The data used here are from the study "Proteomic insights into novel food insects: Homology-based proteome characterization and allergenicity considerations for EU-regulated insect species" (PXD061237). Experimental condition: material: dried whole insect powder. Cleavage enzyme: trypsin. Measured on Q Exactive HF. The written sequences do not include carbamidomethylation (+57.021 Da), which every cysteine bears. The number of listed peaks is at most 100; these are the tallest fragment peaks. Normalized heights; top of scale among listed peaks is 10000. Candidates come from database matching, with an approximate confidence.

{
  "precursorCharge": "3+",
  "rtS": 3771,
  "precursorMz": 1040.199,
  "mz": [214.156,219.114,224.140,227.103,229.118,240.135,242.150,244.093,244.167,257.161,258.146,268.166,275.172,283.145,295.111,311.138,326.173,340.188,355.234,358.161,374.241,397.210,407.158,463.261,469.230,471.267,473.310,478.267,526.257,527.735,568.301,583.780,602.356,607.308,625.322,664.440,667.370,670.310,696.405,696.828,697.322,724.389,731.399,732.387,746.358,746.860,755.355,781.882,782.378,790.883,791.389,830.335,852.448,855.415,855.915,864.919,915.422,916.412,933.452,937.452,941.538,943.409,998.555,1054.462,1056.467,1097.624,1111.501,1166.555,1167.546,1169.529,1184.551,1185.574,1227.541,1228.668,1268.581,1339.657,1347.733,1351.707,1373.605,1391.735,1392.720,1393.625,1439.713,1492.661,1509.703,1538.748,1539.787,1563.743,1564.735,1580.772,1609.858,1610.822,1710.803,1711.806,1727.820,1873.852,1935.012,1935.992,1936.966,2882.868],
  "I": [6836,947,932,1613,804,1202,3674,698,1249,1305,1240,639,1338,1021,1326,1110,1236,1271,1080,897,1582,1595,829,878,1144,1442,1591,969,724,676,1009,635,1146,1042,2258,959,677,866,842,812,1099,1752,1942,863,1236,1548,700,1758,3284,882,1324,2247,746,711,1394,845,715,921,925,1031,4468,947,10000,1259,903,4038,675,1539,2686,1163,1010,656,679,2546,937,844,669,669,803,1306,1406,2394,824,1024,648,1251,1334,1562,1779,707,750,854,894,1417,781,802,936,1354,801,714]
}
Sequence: QILN[+0.9840]GEYDHLPEVAFYMVGPIEEVVQK
Estimated probability: 85%
Other candidates: another sequence or form [15%]
Mods: deamidation on N4
Chemical formula: C143H216N32O44S
Cleavages seen: 15 of 26
Protein match: ATP synthase subunit beta (A0A1P9FG40)
Location: 490-516
Observed mass: 3117.575 Da
Order not shown by the fragments: Q1-I2, N4-L10, P11-V13, P20-I21, Q26-K27
Peak identities: 275.172: y2; 374.241: y3; 473.310: y4; 602.356: y5; 731.399: y6; 941.538: y8; 471.267: y8²⁺; 998.555: y9; 1097.624: y10; 1228.668: y11; 1391.735: y12; 1609.858: y14; 1935.012: y17; 242.150: b2; 355.234: b3; 1184.551: b10; 1509.703: b13; 755.355: b13²⁺; 1580.772: b14; 790.883: b14²⁺; 1727.820: b15; 257.161: y2-H2O; 258.146: y2-NH3; 224.140: b2-H2O; 916.412: b8-H2O; 1054.462: b9-NH3; 527.735: b9-NH3²⁺; 1166.555: b10-H2O; 1167.546: b10-NH3; 583.780: b10-H2O²⁺; 1393.625: b12-NH3; 696.828: b12-H2O²⁺; 697.322: b12-NH3²⁺; 746.358: b13-H2O²⁺; 746.860: b13-NH3²⁺; 1563.743: b14-NH3; 781.882: b14-H2O²⁺; 782.378: b14-NH3²⁺; 1710.803: b15-NH3; 855.415: b15-H2O²⁺; 855.915: b15-NH3²⁺; 1873.852: b16-NH3; 937.452: b16-NH3²⁺; 1185.574: b21-H2O²⁺; 214.156: a2; 219.114: internal-AF; 227.103: internal-PE; 229.118: internal-LN[+0.9840]; 268.166: internal-GPI; 283.145: internal-FY-CO; 295.111: internal-YM; 311.138: internal-FY; 326.173: internal-PEV; 340.188: internal-LPE; 358.161: internal-EEV; 397.210: internal-PEVA; 469.230: internal-PIEE; 568.301: internal-PIEEV; 667.370: internal-PIEEVV; 791.389: b14²⁺ M+1; 1564.735: b14-NH3 M+1; 1711.806: b15-NH3 M+1